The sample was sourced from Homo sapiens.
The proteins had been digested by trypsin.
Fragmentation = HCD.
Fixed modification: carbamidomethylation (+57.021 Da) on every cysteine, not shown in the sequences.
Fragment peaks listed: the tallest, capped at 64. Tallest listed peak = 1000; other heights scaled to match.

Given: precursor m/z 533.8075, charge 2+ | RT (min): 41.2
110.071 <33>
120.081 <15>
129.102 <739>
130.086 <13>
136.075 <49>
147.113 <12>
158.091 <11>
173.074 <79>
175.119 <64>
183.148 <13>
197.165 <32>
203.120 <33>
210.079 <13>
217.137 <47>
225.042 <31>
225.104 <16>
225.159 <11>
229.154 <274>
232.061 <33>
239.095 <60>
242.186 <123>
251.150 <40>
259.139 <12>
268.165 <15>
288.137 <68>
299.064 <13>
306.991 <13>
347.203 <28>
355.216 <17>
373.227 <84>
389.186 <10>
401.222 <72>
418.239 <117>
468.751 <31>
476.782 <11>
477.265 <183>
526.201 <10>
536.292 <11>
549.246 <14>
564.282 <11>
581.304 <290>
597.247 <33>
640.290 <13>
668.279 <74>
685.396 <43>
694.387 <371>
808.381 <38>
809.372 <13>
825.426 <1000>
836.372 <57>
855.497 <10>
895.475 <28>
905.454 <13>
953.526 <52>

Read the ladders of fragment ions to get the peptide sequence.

The precursor ion (m/z 533.8075, charge 2+) has a neutral mass of 1065.600 Da.

y fragments, read from the C-terminus, starting with one water and one proton (19.018):
y1 175.119: +156.101 = R
y3 347.203: +172.084 = perhaps A + T (order unknown)
y4 418.239: +71.036 = A
y5 581.304: +163.065 = Y
y6 694.387: +113.083 = L/I
y7 825.426: +131.039 = M
y8 953.526: +128.100 = K
Mass difference, last y ion to MH+: 113.08 = L/I

b ladder (N-terminus first), start = proton (1.007):
b2 242.186: +241.179 = perhaps K + L/I (order unknown)
b3 373.227: +131.041 = M

Result: LKMLYA[gap 172.084]R, incomplete where a mass is shown. Mass does not tell L from I, so L stands for either.

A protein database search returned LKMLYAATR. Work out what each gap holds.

AT weighs 172.085, for the gap of 172.084.
Calculated mass 1065.600 Da; observed 1065.600 Da.

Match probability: 0.99
Peaks accounted for: Y immonium (136.075), y1-NH3 (158.091), y1 (175.119), b2-NH3 (225.159), b2 (242.186), y2-NH3 (259.139), y3 (347.203), b3-H2O (355.216), b3 (373.227), y4 (418.239), y8-NH3^2+ (468.751), y8^2+ (477.265), KMLY internal (536.292), y5-NH3 (564.282), y5 (581.304), y6 (694.387), y7 (825.426), y8 (953.526)